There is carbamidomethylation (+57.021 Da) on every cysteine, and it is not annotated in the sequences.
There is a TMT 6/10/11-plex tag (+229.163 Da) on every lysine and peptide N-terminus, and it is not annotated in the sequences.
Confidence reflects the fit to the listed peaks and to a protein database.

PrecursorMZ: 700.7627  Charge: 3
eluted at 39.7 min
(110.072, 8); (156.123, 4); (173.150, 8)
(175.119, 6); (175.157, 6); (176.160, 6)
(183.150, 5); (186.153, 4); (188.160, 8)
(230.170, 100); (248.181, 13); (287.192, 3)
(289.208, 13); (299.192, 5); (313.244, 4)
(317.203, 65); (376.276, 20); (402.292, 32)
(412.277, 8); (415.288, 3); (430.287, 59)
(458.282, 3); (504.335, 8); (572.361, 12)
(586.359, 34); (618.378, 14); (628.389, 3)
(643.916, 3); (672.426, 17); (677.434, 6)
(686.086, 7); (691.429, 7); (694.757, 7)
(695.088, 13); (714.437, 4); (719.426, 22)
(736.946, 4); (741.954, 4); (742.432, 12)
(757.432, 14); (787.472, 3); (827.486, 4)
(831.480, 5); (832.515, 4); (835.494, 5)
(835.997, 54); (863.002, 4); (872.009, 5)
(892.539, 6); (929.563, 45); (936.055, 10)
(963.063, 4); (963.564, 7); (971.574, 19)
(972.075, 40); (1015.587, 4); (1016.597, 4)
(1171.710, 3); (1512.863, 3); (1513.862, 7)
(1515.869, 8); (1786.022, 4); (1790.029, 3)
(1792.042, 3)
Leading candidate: SIPTEGKPITNQK
Posterior probability: 99%
Modified residues: only the fixed ones
Elemental formula: C85[13C]12H165N20[15N]3O27
Monoisotopic mass: 2099.2559 Da
Explained intensity: 71%
Backbone bonds with an ion: 12 of 12
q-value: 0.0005
Protein match: Bleomycin hydrolase (BLMH, I3JMG2)
Termini: one end was not made by the enzyme
Residues the ladder does not order: none
Peak assignments: {"whole tag": 230.170, "a1": 289.208, "b1": 317.203, "y1": 376.276, "a2": 402.292, "b2-H2O": 412.277, "internal GK": 415.288, "b2": 430.287, "y2": 504.335, "b7++": 586.359, "y3": 618.378, "b4": 628.389, "y7++": 643.916, "y8++": 672.426, "b9++": 691.429, "p-H2O+++": 694.757, "p-NH3+++": 695.088, "y4": 719.426, "y9++": 736.946, "b10++": 741.954, "internal PTEGK": 742.432, "b5": 757.432, "y10++": 787.472, "y11-NH3++": 827.486, "y5": 832.515, "y11++": 835.997, "b12++": 863.002, "y12++": 892.539, "y6": 929.563, "b7": 1171.710}

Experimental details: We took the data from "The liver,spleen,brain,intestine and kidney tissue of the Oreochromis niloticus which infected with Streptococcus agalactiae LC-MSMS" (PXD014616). Organism: Oreochromis niloticus niloticus. The sample: fraction: 5. Protein cleavage by trypsin. The peptide ions were fragmented by HCD; the mass spectrometer was Q Exactive.